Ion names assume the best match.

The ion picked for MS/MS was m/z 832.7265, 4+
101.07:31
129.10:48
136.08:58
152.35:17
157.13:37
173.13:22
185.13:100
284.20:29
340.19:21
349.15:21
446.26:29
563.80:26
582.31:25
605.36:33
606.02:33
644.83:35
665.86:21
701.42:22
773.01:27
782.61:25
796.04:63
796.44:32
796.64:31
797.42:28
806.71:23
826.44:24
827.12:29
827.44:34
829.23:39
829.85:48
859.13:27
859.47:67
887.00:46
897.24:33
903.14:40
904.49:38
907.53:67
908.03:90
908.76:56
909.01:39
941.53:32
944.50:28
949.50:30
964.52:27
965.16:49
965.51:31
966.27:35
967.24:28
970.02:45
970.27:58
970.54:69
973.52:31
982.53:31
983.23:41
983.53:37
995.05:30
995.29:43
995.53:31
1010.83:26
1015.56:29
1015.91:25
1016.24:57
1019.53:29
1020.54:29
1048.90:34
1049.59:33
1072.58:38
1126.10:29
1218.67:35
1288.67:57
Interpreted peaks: 101.07 -> Imm-Q; 129.10 -> y1-18; 136.08 -> Imm-Y; 157.13 -> a2; 185.13 -> b2; 284.20 -> b3; 340.19 -> internal-IPE; 446.26 -> y4; 605.36 -> y17^3; 644.83 -> b12^2; 701.42 -> y7; 797.42 -> b15-18^2; 907.53 -> y17^2; 908.03 -> y17^2 iso1; 982.53 -> y27^3; 1015.56 -> y28^3; 1288.67 -> b12
Best candidate: LAVVGGDDREIYLIPELQKLGAYIVGVGLEK
Chance of being right: 0.60
Also possible: something else 0.40

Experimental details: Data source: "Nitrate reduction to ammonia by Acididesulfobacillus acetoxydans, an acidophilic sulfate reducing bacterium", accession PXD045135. Species: Acididesulfobacillus acetoxydans. Recorded for this sample: strain: DSM 29876; material: cells; medium: anoxic basal medium with glycerol and yeast extract; time: mid-exponential phase; treatment: sulfate as electron acceptor (20 mM sulfate). The peptides result from digestion with trypsin. Mass spectrometer Orbitrap Exploris 480, fragmentation HCD.